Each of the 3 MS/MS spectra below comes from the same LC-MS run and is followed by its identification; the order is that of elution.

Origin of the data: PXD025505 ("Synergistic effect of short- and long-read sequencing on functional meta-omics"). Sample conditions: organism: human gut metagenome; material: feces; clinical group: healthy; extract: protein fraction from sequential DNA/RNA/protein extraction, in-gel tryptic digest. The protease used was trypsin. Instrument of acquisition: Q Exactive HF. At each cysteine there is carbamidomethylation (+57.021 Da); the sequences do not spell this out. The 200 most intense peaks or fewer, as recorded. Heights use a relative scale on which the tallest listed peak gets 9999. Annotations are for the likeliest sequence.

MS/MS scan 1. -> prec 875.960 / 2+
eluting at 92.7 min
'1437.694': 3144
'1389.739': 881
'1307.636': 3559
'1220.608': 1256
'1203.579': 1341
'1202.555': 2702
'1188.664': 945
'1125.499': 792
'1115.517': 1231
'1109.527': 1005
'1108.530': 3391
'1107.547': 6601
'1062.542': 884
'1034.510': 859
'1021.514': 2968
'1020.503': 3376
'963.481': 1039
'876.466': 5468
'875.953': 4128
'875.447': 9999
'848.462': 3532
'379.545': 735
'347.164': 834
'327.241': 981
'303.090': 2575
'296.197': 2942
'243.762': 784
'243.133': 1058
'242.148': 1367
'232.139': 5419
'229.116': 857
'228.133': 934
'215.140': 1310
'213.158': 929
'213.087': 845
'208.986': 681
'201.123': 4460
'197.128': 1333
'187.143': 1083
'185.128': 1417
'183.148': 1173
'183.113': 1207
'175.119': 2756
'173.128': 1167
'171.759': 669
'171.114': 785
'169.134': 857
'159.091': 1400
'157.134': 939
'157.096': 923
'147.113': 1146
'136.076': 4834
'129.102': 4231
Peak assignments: 175.119 is y1 | 232.139 is y2 | 347.164 is y3 | 848.462 is y7 | 963.481 is y8 | 1020.503 is y9 | 1107.547 is y10 | 1220.608 is y11 | 1307.636 is y12 | 201.123 is b2 | 1203.579 is y11-NH3 | 183.113 is b2-H2O | 296.197 is b3-H2O | 173.128 is a2 | 875.447 is p^2 | 229.116 is int. DL | 242.148 is int. LQ | 243.133 is int. IE | 875.953 is p^2 13C | 1021.514 is y9 13C
Leading candidate: VTIESLSGDLQLFDGR selected as M+1
Reliability: confident, 99%
Other candidates: none
Explained intensity: 54% | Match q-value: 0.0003

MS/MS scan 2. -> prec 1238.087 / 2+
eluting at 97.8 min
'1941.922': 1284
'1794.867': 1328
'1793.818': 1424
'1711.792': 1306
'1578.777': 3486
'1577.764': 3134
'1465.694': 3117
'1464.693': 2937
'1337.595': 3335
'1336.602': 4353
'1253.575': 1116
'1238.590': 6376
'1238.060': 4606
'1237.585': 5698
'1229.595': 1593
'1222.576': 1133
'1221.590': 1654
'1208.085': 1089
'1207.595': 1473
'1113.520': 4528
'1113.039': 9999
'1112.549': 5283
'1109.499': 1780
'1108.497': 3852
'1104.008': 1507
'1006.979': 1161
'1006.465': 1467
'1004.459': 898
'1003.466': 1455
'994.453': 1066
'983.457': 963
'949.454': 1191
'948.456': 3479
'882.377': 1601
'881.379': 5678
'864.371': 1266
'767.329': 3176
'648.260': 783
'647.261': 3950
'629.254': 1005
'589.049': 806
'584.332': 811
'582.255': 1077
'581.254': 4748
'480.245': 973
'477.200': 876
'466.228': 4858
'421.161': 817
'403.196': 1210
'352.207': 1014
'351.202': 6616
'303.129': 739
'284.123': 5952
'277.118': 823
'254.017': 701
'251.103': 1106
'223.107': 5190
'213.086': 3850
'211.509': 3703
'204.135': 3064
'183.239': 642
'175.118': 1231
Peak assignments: 204.135 is y2 | 351.202 is y3 | 466.228 is y4 | 581.254 is y5 | 767.329 is y6 | 881.379 is y7 | 994.453 is y8 | 1108.497 is y9 | 1221.590 is y10 | 1336.602 is y11 | 1464.693 is y12 | 1577.764 is y13 | 1112.549 is y19^2 | 251.103 is b2 | 1253.575 is b11 | 1104.008 is y19-NH3^2 | 223.107 is a2 | 213.086 is int. PD | 284.123 is int. PDA | 647.261 is int. PDAFTD | 352.207 is y3 13C | 582.255 is y5 13C | 648.260 is int. PDAFTD 13C | 882.377 is y7 13C | 1109.499 is y9 13C | 1337.595 is y11 13C | 1465.694 is y12 13C | 1578.777 is y13 13C
Leading candidate: SYPDAFTDLKDININWDDFGK selected as M+1
Reliability: probable, 85%
Other candidates: SYPDAFTDLKDIN[+0.9840]INWDDFGK (unlikely, 15%)
Explained intensity: 57% | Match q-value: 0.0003

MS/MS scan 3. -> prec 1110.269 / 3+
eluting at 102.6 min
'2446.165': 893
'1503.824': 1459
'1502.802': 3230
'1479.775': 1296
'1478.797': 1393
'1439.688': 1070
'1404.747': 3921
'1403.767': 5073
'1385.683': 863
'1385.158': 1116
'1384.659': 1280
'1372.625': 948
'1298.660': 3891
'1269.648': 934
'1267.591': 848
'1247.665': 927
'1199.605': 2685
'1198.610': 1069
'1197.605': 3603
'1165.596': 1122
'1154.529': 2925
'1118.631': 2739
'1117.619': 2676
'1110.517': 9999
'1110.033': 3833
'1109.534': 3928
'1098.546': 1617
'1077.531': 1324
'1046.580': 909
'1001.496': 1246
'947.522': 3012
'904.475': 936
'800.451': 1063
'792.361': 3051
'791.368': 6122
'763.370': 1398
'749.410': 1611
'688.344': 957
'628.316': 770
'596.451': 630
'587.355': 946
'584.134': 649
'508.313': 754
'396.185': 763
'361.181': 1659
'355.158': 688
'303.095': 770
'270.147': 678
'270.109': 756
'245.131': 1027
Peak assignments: 361.181 is y3 | 587.355 is y5 | 800.451 is y7 | 947.522 is y8 | 1046.580 is y9 | 1117.619 is y10 | 1403.767 is y13 | 1502.802 is y14 | 628.316 is b6 | 791.368 is b7 | 396.185 is b7^2 | 1098.546 is b10 | 1197.605 is b11 | 1298.660 is b12 | 1479.775 is b14-NH3 | 904.475 is b17-NH3^2 | 1503.824 is b29-NH3^2 | 763.370 is a7 | 1118.631 is y10 13C | 1198.610 is b11 13C | 1199.605 is b11 13C2
Leading candidate: VREDAGYPPLVTPTSQIVGTQAVFNVILGER selected as M+2
Reliability: probable, 90%
Other candidates: none
Explained intensity: 48% | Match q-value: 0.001